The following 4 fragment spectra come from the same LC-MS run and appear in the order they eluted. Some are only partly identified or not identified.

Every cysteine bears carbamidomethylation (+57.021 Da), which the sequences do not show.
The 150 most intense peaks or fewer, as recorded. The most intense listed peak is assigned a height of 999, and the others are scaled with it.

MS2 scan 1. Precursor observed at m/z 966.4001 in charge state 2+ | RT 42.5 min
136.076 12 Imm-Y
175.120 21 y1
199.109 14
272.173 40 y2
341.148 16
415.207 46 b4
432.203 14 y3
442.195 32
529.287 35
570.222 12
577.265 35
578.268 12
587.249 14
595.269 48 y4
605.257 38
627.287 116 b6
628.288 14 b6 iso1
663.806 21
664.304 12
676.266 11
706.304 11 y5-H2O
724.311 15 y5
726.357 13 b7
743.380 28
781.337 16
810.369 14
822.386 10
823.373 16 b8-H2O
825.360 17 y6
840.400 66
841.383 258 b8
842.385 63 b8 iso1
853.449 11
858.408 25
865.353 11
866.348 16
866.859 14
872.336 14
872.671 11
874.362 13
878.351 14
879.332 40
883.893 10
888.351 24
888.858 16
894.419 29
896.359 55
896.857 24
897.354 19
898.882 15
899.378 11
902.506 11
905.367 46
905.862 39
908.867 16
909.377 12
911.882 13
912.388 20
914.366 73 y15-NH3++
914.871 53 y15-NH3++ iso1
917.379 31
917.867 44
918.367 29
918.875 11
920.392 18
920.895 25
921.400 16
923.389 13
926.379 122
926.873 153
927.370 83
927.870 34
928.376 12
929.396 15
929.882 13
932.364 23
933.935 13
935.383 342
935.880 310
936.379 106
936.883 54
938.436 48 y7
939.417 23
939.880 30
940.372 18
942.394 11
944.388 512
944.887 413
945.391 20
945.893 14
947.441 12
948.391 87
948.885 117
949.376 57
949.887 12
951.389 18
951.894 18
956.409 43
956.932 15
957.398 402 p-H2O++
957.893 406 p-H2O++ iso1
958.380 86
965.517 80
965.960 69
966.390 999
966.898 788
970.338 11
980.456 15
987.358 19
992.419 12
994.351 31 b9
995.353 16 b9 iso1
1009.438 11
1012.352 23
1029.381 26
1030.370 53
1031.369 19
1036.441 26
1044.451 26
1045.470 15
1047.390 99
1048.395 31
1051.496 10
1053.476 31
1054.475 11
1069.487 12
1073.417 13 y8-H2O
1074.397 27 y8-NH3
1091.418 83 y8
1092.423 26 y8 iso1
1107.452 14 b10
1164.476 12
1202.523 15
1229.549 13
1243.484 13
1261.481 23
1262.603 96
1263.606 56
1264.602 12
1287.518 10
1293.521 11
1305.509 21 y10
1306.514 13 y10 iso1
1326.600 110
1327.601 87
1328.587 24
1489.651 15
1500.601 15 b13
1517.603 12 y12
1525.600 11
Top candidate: SGNRPDVDDITEYCPR with a calcium ion in place of two protons (+37.947 Da) (unlocalised), probability 0.90
Precursor neutral mass: 1930.786 Da

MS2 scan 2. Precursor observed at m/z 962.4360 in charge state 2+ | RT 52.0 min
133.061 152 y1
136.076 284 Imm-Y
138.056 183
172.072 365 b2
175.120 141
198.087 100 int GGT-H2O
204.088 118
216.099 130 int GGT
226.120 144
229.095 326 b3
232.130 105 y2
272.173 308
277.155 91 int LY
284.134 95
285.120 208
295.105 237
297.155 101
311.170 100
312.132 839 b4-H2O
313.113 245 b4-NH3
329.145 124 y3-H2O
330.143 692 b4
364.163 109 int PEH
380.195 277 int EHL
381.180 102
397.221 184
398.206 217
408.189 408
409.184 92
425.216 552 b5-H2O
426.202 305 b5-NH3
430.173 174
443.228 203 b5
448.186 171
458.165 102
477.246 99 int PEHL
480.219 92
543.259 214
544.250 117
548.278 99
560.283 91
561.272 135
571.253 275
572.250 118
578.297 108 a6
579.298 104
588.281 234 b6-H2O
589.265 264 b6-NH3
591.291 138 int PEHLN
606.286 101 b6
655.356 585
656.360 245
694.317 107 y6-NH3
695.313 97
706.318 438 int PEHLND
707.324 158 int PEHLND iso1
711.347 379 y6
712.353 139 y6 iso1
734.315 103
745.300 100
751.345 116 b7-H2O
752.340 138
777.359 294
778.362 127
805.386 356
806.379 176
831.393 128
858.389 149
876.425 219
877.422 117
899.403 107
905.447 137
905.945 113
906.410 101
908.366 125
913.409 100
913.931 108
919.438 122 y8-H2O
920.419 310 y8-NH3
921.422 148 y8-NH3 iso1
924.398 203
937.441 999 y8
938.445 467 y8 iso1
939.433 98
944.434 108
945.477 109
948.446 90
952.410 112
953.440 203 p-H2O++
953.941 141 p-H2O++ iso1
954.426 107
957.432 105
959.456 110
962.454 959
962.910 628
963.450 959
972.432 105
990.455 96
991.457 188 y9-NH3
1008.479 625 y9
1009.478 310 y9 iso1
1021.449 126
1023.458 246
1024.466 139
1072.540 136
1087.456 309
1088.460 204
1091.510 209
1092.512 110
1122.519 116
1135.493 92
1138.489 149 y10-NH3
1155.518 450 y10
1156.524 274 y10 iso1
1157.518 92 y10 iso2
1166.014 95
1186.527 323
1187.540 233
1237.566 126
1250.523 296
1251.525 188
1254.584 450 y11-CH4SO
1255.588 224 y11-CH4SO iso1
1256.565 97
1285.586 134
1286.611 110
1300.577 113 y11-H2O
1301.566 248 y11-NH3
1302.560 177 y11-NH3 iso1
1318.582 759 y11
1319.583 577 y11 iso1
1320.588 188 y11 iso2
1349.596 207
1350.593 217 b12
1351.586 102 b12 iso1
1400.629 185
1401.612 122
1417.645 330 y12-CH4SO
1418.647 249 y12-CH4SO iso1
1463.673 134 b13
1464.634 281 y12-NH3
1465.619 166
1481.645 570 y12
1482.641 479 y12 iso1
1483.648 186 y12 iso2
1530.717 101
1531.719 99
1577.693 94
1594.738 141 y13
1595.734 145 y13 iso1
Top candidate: NGGTLYYM(ox)APEHLNDVN, probability 0.99
Precursor neutral mass: 1922.857 Da

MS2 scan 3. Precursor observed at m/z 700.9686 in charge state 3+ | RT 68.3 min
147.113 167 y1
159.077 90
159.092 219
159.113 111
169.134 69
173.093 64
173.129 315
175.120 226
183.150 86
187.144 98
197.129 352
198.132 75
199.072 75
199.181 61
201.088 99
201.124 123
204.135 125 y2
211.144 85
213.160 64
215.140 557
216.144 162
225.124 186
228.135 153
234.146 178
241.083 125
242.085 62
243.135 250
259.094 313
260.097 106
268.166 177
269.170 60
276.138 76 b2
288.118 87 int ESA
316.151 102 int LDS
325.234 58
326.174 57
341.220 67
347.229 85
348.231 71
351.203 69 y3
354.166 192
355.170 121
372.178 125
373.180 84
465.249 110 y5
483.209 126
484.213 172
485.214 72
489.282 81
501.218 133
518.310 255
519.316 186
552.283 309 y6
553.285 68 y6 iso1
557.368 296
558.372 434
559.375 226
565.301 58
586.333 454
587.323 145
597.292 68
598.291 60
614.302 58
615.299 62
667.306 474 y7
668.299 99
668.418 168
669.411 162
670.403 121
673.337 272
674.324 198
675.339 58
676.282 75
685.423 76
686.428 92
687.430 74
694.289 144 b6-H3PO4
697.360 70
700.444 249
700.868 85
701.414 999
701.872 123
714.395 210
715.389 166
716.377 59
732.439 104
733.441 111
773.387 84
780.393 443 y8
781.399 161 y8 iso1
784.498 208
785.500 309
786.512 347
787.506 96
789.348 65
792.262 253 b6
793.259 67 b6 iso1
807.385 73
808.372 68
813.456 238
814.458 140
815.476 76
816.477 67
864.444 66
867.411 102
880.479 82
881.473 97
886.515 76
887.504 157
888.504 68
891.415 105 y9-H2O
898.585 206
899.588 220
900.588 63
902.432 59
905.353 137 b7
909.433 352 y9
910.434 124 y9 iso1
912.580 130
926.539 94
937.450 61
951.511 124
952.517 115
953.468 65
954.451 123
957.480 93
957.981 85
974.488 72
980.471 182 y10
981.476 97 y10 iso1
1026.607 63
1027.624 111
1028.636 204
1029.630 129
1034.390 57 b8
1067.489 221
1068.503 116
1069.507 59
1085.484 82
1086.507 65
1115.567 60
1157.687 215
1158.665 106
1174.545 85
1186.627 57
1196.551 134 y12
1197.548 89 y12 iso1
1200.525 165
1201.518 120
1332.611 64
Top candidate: M(ox)KSS(ph)DFLESAELDSGGFGK, probability 0.50; alternatively M(ox)KS(ph)SDFLESAELDSGGFGK, probability 0.45
The site of the modification is ambiguous.
Precursor neutral mass: 2099.884 Da

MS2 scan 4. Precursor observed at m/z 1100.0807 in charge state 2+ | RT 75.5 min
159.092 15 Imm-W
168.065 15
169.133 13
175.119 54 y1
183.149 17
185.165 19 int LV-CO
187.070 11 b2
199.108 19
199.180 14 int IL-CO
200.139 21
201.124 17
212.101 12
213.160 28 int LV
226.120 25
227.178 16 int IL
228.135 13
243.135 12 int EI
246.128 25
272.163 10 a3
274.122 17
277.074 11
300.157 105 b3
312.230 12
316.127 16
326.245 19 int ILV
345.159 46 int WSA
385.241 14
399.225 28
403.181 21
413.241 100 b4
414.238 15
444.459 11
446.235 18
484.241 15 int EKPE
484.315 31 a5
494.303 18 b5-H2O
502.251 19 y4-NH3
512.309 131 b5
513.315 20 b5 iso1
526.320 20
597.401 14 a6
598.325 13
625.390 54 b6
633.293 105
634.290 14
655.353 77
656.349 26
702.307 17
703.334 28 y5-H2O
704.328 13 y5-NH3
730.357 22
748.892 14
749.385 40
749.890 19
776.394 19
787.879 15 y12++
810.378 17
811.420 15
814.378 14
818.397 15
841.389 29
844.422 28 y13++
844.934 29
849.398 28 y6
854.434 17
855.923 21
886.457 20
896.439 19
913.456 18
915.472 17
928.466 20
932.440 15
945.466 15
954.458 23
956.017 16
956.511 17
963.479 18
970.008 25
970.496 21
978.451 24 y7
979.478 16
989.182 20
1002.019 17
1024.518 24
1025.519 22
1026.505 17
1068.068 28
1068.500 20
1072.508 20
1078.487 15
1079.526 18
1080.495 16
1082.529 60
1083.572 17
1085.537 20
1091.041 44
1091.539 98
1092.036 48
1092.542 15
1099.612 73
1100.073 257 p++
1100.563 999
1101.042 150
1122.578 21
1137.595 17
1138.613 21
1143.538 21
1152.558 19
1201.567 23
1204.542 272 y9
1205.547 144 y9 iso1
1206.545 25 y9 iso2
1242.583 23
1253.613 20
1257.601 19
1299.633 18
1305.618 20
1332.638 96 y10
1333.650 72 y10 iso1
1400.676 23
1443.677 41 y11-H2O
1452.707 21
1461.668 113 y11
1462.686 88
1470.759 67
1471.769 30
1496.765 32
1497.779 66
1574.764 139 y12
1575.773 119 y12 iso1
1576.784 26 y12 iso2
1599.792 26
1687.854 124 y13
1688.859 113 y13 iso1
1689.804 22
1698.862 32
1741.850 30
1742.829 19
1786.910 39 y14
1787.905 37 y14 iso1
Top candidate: GEILVIIEKPEEQW(ox)WSAR, probability 0.50; alternatively GEILVIIEKPEEQWW(ox)SAR, probability 0.25
The site of the modification is ambiguous.
Precursor neutral mass: 2198.147 Da

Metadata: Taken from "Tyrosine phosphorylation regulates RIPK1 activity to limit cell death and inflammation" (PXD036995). Sample organism: Homo sapiens. The study asks how tyrosine phosphorylation of RIPK1 regulates TNF-induced cell death and inflammation. For the proteomics part, Flag-tagged human RIPK1 was overexpressed in HEK293T cells and immunoprecipitated to identify associated proteins, including candidate kinases, by LC-MS/MS of excised gel bands. Experimental condition: strain: HEK293T; material: cells; genotype: overexpression of Flag-tagged human RIPK1; treatment: anti-Flag pull-down of Flag-RIPK1; extract: anti-Flag immunoprecipitate, in-gel tryptic digest. The protein sample was treated with trypsin for digestion. The mass spectrometer used was Orbitrap Fusion, with HCD as the fragmentation method.